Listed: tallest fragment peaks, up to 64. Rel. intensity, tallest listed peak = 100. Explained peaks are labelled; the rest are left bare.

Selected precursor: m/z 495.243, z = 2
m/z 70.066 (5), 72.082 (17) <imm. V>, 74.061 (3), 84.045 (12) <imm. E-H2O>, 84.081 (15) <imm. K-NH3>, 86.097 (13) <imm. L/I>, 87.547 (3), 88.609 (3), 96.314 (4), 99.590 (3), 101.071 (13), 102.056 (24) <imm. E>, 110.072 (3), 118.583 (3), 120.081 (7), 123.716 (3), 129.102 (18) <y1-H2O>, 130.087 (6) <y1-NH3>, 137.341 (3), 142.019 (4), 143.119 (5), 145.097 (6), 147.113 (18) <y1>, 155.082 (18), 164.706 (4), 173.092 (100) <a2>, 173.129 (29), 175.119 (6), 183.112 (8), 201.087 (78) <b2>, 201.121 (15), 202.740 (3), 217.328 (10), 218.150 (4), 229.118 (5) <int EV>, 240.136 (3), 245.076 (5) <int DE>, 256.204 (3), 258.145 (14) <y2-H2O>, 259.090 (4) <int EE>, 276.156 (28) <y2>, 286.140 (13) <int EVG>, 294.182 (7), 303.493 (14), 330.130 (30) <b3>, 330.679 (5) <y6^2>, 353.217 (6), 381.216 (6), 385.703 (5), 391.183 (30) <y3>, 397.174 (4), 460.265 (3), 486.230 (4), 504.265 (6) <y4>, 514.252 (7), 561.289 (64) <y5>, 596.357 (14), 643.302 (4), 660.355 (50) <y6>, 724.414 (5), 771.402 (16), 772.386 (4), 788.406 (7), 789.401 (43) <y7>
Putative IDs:
- AEEVGIDEK: 0.99
Modified residues: none
Molecular formula: C41H68N10O18
Calculated monoisotopic mass: 988.4713 Da
Explained intensity: 68%
Cleavages seen: 7 of 8
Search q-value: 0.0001
Taxon: Drosophila melanogaster

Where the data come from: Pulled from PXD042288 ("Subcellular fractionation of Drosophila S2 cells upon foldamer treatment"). Sample source (organism): Drosophila melanogaster. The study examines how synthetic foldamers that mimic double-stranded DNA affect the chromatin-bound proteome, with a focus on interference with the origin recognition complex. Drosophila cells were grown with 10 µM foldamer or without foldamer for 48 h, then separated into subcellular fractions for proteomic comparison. Sample details: material: cultured cells; medium: Schneider's Drosophila medium; time: 48 h. Protease for the digest: trypsin. Fragmentation by HCD; spectra measured on Q Exactive HF.